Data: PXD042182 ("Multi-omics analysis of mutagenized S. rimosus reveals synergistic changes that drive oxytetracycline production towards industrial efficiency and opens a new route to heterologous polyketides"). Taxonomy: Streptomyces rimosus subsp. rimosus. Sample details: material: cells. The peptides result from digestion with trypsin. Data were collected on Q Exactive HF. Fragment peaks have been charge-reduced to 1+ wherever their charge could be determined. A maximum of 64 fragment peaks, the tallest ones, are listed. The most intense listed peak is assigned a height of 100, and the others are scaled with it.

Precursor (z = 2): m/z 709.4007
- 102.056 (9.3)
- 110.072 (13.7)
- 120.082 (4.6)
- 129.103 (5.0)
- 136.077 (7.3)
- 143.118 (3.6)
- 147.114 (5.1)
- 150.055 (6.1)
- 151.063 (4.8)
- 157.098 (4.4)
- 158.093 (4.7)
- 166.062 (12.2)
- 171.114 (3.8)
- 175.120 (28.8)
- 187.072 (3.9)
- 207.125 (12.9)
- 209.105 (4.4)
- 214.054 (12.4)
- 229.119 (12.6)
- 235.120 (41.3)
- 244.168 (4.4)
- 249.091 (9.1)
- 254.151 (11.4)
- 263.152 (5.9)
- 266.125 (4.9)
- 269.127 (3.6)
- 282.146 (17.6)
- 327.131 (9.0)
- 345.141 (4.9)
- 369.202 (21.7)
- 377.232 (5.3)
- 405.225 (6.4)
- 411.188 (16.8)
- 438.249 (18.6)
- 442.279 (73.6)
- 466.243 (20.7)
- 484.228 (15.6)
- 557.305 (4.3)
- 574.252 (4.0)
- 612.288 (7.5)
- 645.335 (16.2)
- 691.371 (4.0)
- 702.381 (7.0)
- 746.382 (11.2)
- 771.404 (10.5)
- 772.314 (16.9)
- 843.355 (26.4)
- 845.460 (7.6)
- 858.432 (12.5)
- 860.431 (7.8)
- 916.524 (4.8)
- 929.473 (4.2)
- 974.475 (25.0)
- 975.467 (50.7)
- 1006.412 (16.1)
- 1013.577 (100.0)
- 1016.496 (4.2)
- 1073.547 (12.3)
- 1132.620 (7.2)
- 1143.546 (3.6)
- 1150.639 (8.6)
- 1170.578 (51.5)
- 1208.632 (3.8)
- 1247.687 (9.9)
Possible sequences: {"VAPHPTLSAAVAQR": "90%"}
Cleavages seen: 5 of 13 | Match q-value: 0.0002 | Measured neutral mass: 1416.787 Da
Peak identities:
110.07  Imm-H
143.12  a2
158.09  y1-NH3
171.11  b2
175.12  y1
377.23  a4
405.23  b4
916.52  y9
1013.58  y10
1132.62  y11-H2O
1150.64  y11
1247.69  y12